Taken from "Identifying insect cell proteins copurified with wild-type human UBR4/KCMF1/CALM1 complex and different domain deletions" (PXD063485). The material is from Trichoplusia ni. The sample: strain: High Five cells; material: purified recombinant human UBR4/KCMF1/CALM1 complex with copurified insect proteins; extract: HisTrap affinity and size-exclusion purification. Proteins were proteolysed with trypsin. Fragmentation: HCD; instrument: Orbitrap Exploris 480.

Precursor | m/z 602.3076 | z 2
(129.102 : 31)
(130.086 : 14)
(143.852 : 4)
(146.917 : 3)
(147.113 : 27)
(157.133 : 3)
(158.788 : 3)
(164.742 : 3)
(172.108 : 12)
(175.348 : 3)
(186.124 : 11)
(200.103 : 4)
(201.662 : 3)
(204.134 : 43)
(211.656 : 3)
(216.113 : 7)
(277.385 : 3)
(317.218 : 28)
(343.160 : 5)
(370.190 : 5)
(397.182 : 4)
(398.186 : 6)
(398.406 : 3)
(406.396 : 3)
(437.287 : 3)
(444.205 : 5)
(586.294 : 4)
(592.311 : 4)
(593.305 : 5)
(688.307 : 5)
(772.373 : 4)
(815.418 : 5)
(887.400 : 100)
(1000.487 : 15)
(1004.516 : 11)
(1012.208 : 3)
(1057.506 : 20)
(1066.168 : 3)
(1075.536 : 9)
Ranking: {"(cam)-AATREWDLGK": 0.70, "something else": 0.30}
Observed mass: 1202.601 Da
Annotation: 129.102 -> y1-H2O, 130.086 -> y1-NH3, 147.113 -> y1, 172.108 -> a2, 186.124 -> y2-H2O, 200.103 -> b2, 204.134 -> y2, 317.218 -> y3, 444.205 -> b7++, 586.294 -> b5, 593.305 -> precursor-H2O++, 772.373 -> b6, 887.400 -> b7, 1000.487 -> b8, 1004.516 -> y8, 1057.506 -> b9